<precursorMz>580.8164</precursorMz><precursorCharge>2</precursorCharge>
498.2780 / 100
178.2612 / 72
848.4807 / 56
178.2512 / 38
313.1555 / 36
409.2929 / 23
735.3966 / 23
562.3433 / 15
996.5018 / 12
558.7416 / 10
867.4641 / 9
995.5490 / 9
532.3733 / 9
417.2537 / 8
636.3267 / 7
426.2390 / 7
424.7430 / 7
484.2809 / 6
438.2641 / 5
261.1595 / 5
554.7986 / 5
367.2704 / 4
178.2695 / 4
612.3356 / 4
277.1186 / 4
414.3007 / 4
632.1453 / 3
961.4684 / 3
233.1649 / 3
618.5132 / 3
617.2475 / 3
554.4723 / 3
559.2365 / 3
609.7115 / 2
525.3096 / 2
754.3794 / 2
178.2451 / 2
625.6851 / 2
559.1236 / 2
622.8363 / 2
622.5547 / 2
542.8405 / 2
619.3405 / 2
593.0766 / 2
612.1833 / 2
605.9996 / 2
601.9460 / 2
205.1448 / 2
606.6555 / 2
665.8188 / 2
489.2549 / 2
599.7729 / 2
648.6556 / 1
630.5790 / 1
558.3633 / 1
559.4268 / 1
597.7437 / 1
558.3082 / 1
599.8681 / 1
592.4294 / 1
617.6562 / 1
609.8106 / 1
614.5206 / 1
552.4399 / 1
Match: THHLFVIFF (near certain)
Modified residues: none | Molecular formula: C60H81N13O11 | Monoisotopic mass: 1159.6179 Da | Precursor error: +0.3 ppm | Bond coverage: 5 of 8 | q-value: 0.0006 | Source protein: NADPH oxidase 2 (CYBB, P04839) | Protein's organism: Homo sapiens | Measured neutral mass: 1159.618 Da | Order not fixed by the main ion series: T1-L4
Annotation:
int(LF-CO): 233.1649
int(LF): 261.1595
y2: 313.1555
b7++: 424.7430
y3: 426.2390
b4: 489.2549
b8++: 498.2780
y4: 525.3096
b5: 636.3267
b6: 735.3966
b7: 848.4807
b8: 995.5490

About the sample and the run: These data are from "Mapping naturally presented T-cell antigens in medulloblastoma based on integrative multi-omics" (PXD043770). Origin (species): Homo sapiens. There was no protease digestion in this experiment. Instrument = Orbitrap Fusion Lumos; fragmentation = CID.